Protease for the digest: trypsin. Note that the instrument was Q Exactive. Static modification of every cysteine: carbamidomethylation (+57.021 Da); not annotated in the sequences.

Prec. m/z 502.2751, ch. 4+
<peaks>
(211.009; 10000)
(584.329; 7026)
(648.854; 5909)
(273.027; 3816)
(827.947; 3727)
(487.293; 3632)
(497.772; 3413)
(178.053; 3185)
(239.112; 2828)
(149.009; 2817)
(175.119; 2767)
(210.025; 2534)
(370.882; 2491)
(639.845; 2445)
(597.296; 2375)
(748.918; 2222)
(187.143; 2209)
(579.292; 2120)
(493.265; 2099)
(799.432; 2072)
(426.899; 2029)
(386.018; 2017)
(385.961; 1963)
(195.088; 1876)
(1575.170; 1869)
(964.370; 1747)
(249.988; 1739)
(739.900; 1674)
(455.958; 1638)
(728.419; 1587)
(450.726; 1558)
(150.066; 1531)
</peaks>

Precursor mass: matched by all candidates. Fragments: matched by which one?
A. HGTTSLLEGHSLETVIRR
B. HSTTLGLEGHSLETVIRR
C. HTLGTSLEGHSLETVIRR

C - HTLGTSLEGHSLETVIRR. Ion matches (b and y): 7 for A, 6 for B and 10 for C.

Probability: 0.99
Assigned peaks: 175.119 y1, 195.088 internal-GH, 239.112 b2, 370.882 y9+++, 487.293 y8++, 497.772 precursor-H2O++++, 579.292 b6-H2O, 584.329 y10++, 597.296 b6, 639.845 y11-H2O++, 648.854 y11++, 739.900 y13-H2O++, 748.918 y13++, 799.432 y14++, 827.947 y15++